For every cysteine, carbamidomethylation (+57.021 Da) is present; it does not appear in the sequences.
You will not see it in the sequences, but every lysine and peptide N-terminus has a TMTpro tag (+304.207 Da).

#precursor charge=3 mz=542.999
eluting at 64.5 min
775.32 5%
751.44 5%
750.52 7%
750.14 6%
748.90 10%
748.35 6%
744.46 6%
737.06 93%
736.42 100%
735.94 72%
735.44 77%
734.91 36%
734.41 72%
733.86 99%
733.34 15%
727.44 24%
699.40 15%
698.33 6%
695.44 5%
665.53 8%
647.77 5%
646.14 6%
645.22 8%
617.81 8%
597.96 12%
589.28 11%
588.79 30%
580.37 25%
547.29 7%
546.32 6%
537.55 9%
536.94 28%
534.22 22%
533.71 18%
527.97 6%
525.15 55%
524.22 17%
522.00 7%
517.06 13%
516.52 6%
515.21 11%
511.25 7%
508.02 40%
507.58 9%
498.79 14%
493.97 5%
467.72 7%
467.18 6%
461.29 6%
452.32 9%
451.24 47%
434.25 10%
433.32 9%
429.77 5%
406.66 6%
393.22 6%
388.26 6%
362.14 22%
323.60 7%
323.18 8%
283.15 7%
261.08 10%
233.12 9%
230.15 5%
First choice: RPSLAAFEK
Probability: 90%
Other possibilities: none
Mods: only the fixed ones
Formula: C62[13C]14H125N15[15N]4O19
Monoisotopic mass: 1625.9750 Da
Share of listed intensity explained: 14%
Backbone bonds with an ion: 4 of 8
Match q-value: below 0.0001
From protein: Putrescine ABC transporter putrescine-binding protein PotF (KY5_5813, A0A291QGK1)
Protein positions: 65-73
Organism: Streptomyces formicae
Observed mass: 1625.975 Da
Order not shown by the fragments: P2-A6
Ions assigned: y(1) = 451.24 | b(8) 2+ = 588.79 | y(2) = 580.37 | y(3) = 727.44 | b(7) 2+ = 524.22 | y(1)-NH3 = 434.25 | a(1) or y(1)-H2O = 433.32 | y(1) isotope = 452.32 | b(1) = 461.29

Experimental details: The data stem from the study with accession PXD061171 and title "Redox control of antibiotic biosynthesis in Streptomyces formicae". The sample derives from Streptomyces formicae. Recorded for this sample: material: whole-cell biomass; medium: SFM agar; time: 5 days growth. Cleavage enzyme: trypsin. Fragmentation was carried out by CID, with Orbitrap Eclipse as the instrument. Low-resolution MS/MS; allow 0.5 m/z on fragment masses.